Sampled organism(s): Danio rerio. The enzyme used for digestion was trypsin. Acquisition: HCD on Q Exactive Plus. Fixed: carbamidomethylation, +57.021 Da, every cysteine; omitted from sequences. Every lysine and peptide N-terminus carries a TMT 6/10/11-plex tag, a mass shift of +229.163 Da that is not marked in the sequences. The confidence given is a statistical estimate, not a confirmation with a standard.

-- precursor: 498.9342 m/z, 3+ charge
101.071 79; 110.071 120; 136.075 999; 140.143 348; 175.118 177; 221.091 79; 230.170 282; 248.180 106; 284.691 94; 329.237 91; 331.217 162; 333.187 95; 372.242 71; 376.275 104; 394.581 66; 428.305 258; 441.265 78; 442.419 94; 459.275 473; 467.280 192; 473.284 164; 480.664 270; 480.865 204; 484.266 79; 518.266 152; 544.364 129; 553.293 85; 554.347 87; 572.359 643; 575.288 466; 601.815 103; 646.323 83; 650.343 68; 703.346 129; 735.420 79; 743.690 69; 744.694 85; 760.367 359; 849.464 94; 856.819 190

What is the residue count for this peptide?
The peptide has 14 residues.

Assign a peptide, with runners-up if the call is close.
AASIYGGAGGQGTR
Estimated confidence: firm

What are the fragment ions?
imm. Q 101.071, imm. Y 136.075, y1 175.118, int(YG) 221.091, cleaved tag 230.170, y3 333.187, b2 372.242, b3-18 441.265, b3 459.275, y5 518.266, a4 544.364, b4-18 554.347, b4 572.359, y6 575.288, y7 646.323, y8 703.346, b5 735.420, y9 760.367, b7 849.464

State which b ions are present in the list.
b2, b3, b4, b5 and b7.

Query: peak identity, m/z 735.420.
At m/z 735.420: b5, corresponding to the first 5 residues (AASIY), charge 1+.

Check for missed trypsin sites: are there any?
None present.